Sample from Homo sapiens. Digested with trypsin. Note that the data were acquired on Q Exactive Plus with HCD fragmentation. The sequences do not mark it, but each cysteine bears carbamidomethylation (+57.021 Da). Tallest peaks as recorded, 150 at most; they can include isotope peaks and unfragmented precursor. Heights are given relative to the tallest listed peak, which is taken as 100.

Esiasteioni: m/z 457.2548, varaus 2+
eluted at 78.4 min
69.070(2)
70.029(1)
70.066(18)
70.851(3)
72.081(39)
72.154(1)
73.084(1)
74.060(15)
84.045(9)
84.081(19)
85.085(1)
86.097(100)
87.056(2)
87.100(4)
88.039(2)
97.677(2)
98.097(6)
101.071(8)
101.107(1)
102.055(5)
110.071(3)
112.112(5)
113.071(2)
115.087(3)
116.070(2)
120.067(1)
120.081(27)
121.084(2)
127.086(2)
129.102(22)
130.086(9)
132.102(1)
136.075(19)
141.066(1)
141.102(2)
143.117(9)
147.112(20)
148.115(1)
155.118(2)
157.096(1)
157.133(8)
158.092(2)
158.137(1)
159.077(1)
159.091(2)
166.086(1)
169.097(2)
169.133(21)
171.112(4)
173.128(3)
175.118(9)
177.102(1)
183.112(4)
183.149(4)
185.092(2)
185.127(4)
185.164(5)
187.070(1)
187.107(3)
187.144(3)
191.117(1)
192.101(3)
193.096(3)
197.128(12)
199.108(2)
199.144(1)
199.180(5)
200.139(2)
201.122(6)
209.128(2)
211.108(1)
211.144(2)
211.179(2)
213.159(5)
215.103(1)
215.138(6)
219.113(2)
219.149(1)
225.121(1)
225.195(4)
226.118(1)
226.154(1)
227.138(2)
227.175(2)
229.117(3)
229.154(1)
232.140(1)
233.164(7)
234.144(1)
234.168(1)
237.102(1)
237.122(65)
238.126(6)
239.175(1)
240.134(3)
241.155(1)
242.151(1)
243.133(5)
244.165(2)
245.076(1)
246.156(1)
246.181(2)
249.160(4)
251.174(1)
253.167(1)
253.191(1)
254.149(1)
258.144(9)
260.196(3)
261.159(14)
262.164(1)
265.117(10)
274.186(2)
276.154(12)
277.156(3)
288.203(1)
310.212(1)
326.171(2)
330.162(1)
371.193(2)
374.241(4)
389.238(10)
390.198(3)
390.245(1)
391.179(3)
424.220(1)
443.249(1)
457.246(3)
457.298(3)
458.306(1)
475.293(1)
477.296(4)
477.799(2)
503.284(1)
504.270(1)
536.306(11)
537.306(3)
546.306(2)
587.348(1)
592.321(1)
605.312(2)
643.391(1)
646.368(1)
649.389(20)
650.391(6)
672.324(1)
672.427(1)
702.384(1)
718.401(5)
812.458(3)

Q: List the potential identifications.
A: TYLFLQ[Deamidated]K, probability 0.99

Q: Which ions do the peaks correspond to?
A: y1+ 147.11, y2+ 276.15, y3+ 389.24, y4+ 536.31, y5+ 649.39, y6+ 812.46, b2+ 265.12, y1-H2O+ 129.10, y1-NH3+ 130.09, y2-H2O+ 258.14, a1+ 74.06, a2+ 237.12, int LQ[Deamidated]-CO 215.14, int LF-CO 233.16, int LQ[Deamidated] 243.13, int YL-CO 249.16, int LF 261.16, int YL 277.16, int LFL 374.24, int FLQ[Deamidated] 390.20, int YLF 424.22, int LFLQ[Deamidated] 503.28, int YLFL 537.31, Imm-K-NH3 84.08, Imm-L/I 86.10, Imm-K 101.11, Imm-F 120.08, Imm-Y 136.08, Imm-K-NH3 13C 85.09, Imm-L/I 13C 87.10, Imm-F 13C 121.08, y1+ 13C 148.12, int LF-CO 13C 234.17, a2+ 13C 238.13, int LF 13C 262.16, y3+ 13C 390.25, y5+ 13C 650.39

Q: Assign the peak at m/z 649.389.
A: Ion y5+ is the peak at m/z 649.389: the last 5 residues (LFLQK), charge 1+.

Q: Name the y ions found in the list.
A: y1, y2, y3, y4, y5 and y6.